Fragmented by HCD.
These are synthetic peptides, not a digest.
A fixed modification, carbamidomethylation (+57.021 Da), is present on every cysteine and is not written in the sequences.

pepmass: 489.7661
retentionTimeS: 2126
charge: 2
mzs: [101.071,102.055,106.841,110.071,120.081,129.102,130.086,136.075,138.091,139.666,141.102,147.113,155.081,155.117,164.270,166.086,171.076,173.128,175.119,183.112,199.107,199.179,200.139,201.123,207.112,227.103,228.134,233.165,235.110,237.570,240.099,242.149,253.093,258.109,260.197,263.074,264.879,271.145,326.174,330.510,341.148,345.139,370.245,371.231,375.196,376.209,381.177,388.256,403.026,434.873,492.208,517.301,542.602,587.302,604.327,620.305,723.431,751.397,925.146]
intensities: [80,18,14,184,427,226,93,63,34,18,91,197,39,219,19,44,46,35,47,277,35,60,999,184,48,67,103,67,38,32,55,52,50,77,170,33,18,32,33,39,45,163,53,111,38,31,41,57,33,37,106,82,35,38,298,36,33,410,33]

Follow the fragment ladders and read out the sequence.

With a charge of 2+, the precursor at m/z 489.7661 amounts to 977.518 Da as a neutral molecule.

The y series goes from the C-terminus, and its starting value is water plus a proton (19.018):
y1 147.113: +128.095 = K
y2 260.197: +113.084 = L/I
y3 388.256: +128.059 = Q
y4 517.301: +129.045 = E
y5 604.327: +87.026 = S
y6 751.397: +147.070 = F
The whole peptide (MH+) lies 227.13 above the last y ion, matching a gap that fits A + R, or L/I + N, or Q + V (order open)

The b series goes from the N-terminus, and its starting value is a proton (1.007):
b2 228.134: +227.127 = a gap that fits A + R, or L/I + N, or Q + V (order open)
b3 375.196: +147.062 = F

Combined: <gap 227.127>FSEQLK. These steps give only the mass of each gap. Leu and Ile weigh the same, so both are written L.

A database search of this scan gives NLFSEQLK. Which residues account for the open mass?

NL accounts for the 227.127 gap (calc. 227.127).
Calculated mass 977.518 Da; observed 977.518 Da.

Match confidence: 99%
Labelled peaks:
m/z 101.071: imm Q
m/z 102.055: imm E
m/z 120.081: imm F
m/z 129.102: y1-18
m/z 130.086: y1-17
m/z 147.113: y1
m/z 200.139: a2
m/z 207.112: FS-28 internal
m/z 228.134: b2
m/z 235.110: FS internal
m/z 240.099: EQ-18 internal
m/z 242.149: QL internal
m/z 258.109: EQ internal
m/z 260.197: y2
m/z 345.139: SEQ internal
m/z 370.245: y3-18
m/z 371.231: y3-17
m/z 375.196: b3
m/z 376.209: y6(2+)
m/z 388.256: y3
m/z 492.208: FSEQ internal
m/z 517.301: y4
m/z 587.302: y5-17
m/z 604.327: y5
m/z 751.397: y6